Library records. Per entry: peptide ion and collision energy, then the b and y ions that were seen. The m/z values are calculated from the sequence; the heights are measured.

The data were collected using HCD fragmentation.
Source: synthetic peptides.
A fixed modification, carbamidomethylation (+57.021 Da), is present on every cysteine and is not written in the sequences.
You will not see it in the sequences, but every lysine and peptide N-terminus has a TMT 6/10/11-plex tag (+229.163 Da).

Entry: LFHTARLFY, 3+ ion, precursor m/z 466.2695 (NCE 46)
182.081 [5] y1, 314.194 [6] b3++, 329.150 [4] y2, 343.254 [100] b1, 364.718 [4] b4++, 478.287 [2] b6++
490.323 [48] b2, 598.335 [2] y4, 608.364 [3] b8++, 627.382 [4] b3, 669.372 [7] y5, 770.420 [7] y6
799.466 [1] b5

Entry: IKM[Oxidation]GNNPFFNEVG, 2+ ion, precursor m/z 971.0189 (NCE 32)
175.108 [4] y2, 304.150 [3] y3, 343.254 [20] b1, 418.193 [3] y4, 565.262 [4] y5, 566.831 [89] b6++
615.357 [24] b7++, 688.892 [100] b8++, 700.512 [16] b2, 762.426 [55] b9++, 809.383 [14] y7, 819.447 [60] b10++
847.548 [3] b3, 883.969 [100] b11++, 904.569 [1] b4, 933.503 [27] b12++, 1018.612 [6] b5, 1132.655 [23] b6
1376.776 [3] b8, 1523.844 [2] b9

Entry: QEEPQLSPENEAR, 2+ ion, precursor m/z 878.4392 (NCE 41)
175.119 [65] y1, 246.156 [46] y2, 358.229 [73] b1, 375.199 [10] y3, 487.271 [80] b2, 489.242 [36] y4
616.314 [100] b3, 618.284 [3] y5, 713.367 [11] b4, 715.337 [37] y6, 802.369 [22] y7, 841.425 [48] b5
915.453 [15] y8, 954.509 [19] b6, 1041.541 [14] b7, 1043.512 [4] y9, 1140.564 [81] y10, 1267.637 [2] b9
1269.607 [13] y11, 1398.650 [11] y12

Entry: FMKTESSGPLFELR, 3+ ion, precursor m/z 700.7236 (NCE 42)
175.119 [92] y1, 288.203 [100] y2, 377.239 [37] b1, 417.246 [7] y3, 433.272 [11] b3++, 483.796 [8] b4++
508.279 [13] b2, 548.317 [17] b5++, 564.314 [7] y4, 591.833 [12] b6++, 635.349 [21] b7++, 663.860 [65] b8++
677.398 [5] y5, 712.386 [9] b9++, 768.928 [12] b10++, 796.946 [4] y12++, 831.472 [10] y7, 862.466 [4] y13++
918.504 [7] y8, 963.526 [5] b13++, 1005.536 [14] y9, 1134.579 [4] y10, 1235.627 [6] y11

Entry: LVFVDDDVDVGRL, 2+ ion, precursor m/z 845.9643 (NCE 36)
288.203 [2] y2, 343.254 [66] b1, 345.224 [7] y3, 442.323 [47] b2, 444.293 [100] y4, 559.320 [5] y5
589.391 [31] b3, 658.388 [33] y6, 688.460 [16] b4, 773.415 [21] y7, 780.417 [5] b12++, 803.486 [18] b5
888.442 [19] y8, 918.513 [12] b6, 1003.469 [7] y9, 1033.540 [24] b7, 1102.537 [6] y10, 1132.609 [3] b8
1247.636 [23] b9, 1249.606 [16] y11, 1346.704 [1] b10, 1348.674 [14] y12, 1403.726 [1] b11

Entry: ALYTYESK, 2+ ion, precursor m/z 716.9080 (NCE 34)
301.207 [100] b1, 376.276 [28] y1, 378.210 [1] y4++, 414.291 [99] b2, 463.308 [68] y2, 577.355 [66] b3
592.350 [40] y3, 678.402 [46] b4, 755.414 [53] y4, 841.466 [22] b5, 856.461 [79] y5, 970.508 [44] b6
1019.525 [77] y6, 1057.540 [14] b7, 1132.609 [53] y7